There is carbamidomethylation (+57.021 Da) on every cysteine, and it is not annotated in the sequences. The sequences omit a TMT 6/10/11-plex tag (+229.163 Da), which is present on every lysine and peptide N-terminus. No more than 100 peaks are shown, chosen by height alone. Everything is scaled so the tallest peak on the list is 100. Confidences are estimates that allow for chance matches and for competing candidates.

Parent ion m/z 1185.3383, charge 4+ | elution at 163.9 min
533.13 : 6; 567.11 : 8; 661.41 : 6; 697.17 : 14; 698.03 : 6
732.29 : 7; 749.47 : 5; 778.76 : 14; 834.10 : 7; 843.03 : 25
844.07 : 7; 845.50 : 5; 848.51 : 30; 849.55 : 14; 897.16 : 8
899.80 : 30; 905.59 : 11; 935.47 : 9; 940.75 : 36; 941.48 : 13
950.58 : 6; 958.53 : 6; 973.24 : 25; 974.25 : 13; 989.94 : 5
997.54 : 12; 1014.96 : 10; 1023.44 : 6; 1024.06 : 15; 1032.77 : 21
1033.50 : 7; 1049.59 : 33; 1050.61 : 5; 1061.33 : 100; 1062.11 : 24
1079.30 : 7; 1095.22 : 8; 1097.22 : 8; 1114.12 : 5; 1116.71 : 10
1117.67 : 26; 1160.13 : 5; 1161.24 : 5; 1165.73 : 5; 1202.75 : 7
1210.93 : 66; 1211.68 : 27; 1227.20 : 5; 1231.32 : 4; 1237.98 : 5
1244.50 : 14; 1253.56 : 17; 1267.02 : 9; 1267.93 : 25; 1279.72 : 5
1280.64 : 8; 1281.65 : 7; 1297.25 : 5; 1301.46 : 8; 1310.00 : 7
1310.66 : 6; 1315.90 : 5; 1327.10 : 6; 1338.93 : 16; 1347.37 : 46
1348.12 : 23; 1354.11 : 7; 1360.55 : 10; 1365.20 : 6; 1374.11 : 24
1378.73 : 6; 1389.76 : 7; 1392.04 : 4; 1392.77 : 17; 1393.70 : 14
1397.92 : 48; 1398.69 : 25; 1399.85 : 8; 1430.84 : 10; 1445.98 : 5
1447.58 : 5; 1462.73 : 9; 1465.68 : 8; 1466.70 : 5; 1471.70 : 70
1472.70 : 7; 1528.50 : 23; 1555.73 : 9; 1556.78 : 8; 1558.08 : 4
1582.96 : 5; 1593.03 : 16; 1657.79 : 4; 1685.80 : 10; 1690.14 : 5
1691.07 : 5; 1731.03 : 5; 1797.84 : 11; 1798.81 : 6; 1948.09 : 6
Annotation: 533.13 y4; 661.41 y5; 749.47 b4; 843.03 b12^2; 845.50 y7; 848.51 b5; 849.55 b5 13C; 935.47 b6; 940.75 y17^2; 941.48 y8-NH3; 958.53 y8; 973.24 b14^2; 1032.77 y19^2; 1049.59 b7; 1050.61 b7 13C; 1061.33 y20^2; 1117.67 y21^2; 1210.93 y23^2; 1244.50 y11; 1267.02 y24^2; 1279.72 b9; 1347.37 y25^2; 1374.11 b22^2; 1392.77 b10; 1393.70 b10 13C; 1397.92 y26^2; 1465.68 b24^2 or y39^3; 1471.70 y27^2; 1555.73 b11; 1556.78 b11 13C; 1797.84 b13; 1798.81 b13 13C
Suggested sequence: DLYQVSNTELYEIFTCLGELGAIAQVHAENGDIIAQEQTR, probability 99%
Mods: only the fixed ones | Calculated mass: 4737.3435 Da | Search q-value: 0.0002 | From protein: Dihydropyrimidinase-related protein 3 (DPYSL3, Q14195) | Position in protein: 172-211 | Taxon: Homo sapiens | Measured neutral mass: 4737.324 Da | Residues whose order the peaks leave open: D1-Q4, T8-E9, G18-E19, A24-E29, N30-D32, I34-A35, E37-R40

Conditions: The sample was obtained from Homo sapiens. The proteins underwent trypsin digestion. Instrument and fragmentation method: Orbitrap Fusion Lumos, CID. Fragments were measured at unit resolution, so match them within 0.5 m/z.